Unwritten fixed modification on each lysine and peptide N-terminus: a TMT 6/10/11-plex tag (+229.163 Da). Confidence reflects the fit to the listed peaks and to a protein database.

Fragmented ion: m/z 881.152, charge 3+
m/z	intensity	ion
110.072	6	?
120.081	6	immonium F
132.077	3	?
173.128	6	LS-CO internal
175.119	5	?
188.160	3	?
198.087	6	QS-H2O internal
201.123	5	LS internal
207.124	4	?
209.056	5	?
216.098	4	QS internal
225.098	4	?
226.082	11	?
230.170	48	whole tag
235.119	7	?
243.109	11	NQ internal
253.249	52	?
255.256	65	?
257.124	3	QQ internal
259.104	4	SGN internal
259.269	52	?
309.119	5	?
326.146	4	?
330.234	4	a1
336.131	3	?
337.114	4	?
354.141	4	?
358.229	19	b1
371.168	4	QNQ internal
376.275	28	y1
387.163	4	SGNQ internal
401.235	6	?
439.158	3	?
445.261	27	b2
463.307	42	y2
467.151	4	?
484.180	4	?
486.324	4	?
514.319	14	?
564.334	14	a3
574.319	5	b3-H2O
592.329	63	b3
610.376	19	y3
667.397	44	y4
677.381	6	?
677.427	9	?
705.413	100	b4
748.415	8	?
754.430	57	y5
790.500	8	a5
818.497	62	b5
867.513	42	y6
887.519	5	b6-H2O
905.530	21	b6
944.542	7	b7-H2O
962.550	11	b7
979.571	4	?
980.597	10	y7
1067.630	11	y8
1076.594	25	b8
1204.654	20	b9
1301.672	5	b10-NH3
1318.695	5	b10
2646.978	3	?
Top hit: QSFLLSGNQNQQSILSGFSK
Reliability: 99%
Modifications: only the fixed ones
Calculated monoisotopic mass: 2640.4277 Da
Backbone bonds with an ion: 18 of 19
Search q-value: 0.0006
Order not fixed by the main ion series: none

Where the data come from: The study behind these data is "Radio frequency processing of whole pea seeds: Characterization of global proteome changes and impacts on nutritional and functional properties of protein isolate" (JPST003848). The sample comes from Lathyrus oleraceus subsp. oleraceus. Conditions of this sample: material: seed protein isolate. Digestion enzyme: trypsin. The instrument used was Q Exactive.